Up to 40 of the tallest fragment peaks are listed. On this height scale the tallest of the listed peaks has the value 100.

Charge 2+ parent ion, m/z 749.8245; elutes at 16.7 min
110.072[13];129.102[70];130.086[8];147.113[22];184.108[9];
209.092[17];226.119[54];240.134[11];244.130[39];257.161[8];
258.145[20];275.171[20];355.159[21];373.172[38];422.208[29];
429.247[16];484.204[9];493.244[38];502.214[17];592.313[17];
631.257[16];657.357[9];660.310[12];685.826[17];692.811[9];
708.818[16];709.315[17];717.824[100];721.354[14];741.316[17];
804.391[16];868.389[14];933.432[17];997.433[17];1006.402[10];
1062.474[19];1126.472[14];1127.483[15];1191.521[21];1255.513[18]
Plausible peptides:
1) DKEEEM[+15.9949]EVAM[+15.9949]QK - 0.99
Formula: C59H99N15O26S2 | Calculated mass: 1497.6327 Da | Error: +1.2 ppm | Share of listed intensity explained: 86% | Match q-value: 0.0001 | Protein: Serine/threonine-protein kinase MRCK beta (Cdc42bpb, Q7TT50) | Location: 600-611 | Organism: Mus musculus | Residues the ladder does not order: D1-K2
Interpreted peaks: y1 +K 147.113, y2 +Q 275.171, y3 +M[+15.9949] 422.208, y4 +A 493.244, y5 +V 592.313, y6 +E 721.354, y7 +M[+15.9949] 868.389, y8 +E 997.433, y9 +E 1126.472, y10 +E 1255.513, b2 +DK 244.130, b3 +E 373.172, b4 +E 502.214, b5 +E 631.257, b8 +M[+15.9949]EV 1006.402, y1-H2O 129.102, y1-NH3 130.086, y2-H2O 257.161, y2-NH3 258.145, y4-CH4SO 429.247, y6-CH4SO 657.357, y7-CH4SO 804.391, y8-CH4SO 933.432, y9-CH4SO 1062.474, y10-CH4SO 1191.521, b2-H2O 226.119, b3-H2O 355.159, b4-H2O 484.204, parent-CH4SO++ 717.824, parent-NH3++ 741.316, y9 isotope 1127.483

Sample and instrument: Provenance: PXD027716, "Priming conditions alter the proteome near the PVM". Source organism: Mus musculus. Experimental condition: strain: T. gondii ME49 expressing GFP and luciferase; material: bone marrow-derived dendritic cells; treatment: Toxoplasma gondii infection; time: 2 h post-infection. enzyme=trypsin. The fragmentation method was HCD, and the measurements were made on Q Exactive HF.